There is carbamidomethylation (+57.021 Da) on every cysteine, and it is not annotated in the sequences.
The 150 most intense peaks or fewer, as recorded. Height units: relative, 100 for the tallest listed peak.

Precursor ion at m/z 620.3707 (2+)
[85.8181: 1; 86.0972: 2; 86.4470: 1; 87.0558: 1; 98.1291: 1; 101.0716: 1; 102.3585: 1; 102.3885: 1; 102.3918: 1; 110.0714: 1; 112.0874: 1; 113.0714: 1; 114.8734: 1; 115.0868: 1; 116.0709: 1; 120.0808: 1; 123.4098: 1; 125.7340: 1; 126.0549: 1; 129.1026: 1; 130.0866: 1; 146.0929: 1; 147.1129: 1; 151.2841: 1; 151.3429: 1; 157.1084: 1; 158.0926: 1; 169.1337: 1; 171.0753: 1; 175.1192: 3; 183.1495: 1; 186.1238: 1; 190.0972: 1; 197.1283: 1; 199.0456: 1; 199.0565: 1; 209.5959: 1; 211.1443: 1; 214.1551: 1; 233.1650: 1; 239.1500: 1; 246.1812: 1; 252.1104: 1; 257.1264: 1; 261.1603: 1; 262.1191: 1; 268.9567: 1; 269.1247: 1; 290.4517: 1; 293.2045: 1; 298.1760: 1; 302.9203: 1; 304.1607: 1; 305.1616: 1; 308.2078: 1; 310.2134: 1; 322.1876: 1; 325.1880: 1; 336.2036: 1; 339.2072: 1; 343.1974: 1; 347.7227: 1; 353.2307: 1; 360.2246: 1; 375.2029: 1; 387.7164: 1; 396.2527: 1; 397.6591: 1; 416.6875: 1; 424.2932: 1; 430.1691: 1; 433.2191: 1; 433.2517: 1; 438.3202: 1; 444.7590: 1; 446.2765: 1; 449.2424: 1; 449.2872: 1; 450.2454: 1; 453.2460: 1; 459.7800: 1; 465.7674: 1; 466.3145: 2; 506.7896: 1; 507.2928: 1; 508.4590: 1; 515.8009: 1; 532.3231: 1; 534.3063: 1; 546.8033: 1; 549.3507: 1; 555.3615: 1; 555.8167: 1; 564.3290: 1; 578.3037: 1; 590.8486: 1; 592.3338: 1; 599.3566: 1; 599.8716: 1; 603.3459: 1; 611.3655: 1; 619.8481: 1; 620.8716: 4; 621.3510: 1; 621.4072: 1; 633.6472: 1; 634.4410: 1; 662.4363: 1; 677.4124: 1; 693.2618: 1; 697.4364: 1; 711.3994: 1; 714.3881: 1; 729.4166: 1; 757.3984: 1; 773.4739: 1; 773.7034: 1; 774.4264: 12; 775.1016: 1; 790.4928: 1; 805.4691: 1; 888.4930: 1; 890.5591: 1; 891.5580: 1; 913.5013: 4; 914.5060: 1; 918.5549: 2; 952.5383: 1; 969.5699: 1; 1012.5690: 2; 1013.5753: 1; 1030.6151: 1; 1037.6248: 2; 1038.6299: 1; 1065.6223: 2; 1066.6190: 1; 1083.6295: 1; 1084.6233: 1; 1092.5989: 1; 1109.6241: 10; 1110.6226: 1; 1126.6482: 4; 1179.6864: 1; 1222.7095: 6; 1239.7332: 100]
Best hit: IPVRPVQQFR
Estimated confidence: very high
Not ruled out: -
Mods: none
Calculated mass: 1238.7248 Da
Mass error: +1.7 ppm
Matched intensity: 82%
Cleavages seen: 8 of 9
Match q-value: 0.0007
Source protein: NYN domain-containing protein (FUT82_03675, A0A0B7GZI4)
Position in protein: 56-65
Fragment assignments: prec (1239.73); y6 (774.43); y9-17 (1109.62); y7-17 (913.50); y9 (1126.65); y1 (175.12); y8-17 (1012.57); a9 (1037.62); imm L/I (86.10); b8 (918.55); b4 (466.31); b9 (1065.62); b7 (790.49); prec-18^2+ (611.37); y1-17 (158.09); y6-17 (757.40); b2 (211.14); y2-17 (305.16); a6 (634.44); imm F (120.08); imm R-17 (112.09); a2 (183.15); y7^2+ (465.77); a8 (890.56); int PVR (353.23); y4 (578.30); y1-18 (157.11); imm Q (101.07); b6 (662.44); y9-17 isotope (1110.62); b4-17 (449.29); b3 (310.21); y2 (322.19); b9 isotope (1066.62); int PVRPV (549.35); y8-17^2+ (506.79); y6^2+ (387.72); b8^2+ (459.78); a4 (438.32); y3-17 (433.22); int PVRPVQ (677.41); int PVQ (325.19); b7-17 (773.47); int PVQQ (453.25); a9 isotope (1038.63); y8-17 isotope (1013.58); y7-17 isotope (914.51); a8 isotope (891.56)

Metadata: Sample conditions: organism: Treponema phagedenis; material: cell pellet. Enzyme used for proteolysis: trypsin. Data acquired on Q Exactive.